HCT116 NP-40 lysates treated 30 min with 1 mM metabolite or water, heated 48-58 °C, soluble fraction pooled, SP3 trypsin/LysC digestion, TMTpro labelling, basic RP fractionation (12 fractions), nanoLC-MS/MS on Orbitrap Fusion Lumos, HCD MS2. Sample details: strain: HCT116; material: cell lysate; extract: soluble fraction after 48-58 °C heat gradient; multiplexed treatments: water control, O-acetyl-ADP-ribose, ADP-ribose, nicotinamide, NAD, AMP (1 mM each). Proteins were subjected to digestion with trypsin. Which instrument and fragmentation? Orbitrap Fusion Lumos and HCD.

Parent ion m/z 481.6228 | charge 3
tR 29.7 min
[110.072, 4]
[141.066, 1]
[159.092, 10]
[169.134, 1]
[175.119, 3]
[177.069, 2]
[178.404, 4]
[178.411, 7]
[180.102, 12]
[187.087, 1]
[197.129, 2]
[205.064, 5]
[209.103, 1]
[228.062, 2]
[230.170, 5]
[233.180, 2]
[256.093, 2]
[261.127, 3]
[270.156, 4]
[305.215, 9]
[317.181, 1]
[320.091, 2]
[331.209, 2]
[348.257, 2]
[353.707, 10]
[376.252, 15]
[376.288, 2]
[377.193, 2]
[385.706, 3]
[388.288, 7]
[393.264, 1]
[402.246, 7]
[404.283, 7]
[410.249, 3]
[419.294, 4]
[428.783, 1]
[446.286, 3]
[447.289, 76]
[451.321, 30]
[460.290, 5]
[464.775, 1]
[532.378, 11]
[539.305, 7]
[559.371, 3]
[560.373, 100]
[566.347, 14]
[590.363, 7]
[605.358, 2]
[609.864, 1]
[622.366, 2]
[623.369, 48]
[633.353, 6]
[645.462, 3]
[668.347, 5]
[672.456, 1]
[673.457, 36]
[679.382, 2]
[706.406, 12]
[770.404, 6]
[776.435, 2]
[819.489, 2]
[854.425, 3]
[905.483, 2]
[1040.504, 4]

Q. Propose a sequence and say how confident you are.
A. {"[+304.2071]-AAILM[+15.9949]GDK[+304.2071]": "99%"}

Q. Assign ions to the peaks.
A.
451.321,y(1)
566.347,y(2)
623.369,y(3)
770.404,y(4)
385.706,y(4)++
376.252,b(1)
447.289,b(2)
560.373,b(3)
673.457,b(4)
605.358,y(3)-H2O
706.406,y(4)-CH4SO
353.707,y(4)-CH4SO++
377.193,y(4)-NH3++
819.489,y(5)-CH4SO
348.257,a(1)
419.294,a(2)
532.378,a(3)
645.462,a(4)
460.290,prec-CH4SO+++
177.069,int. M[+15.9949]G-CO
205.064,int. M[+15.9949]G
261.127,int. LM[+15.9949]
320.091,int. M[+15.9949]GD
305.215,whole tag

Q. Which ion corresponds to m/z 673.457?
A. The identity of the m/z 673.457 peak is b(4): the first 4 residues (AAIL), charge 1+.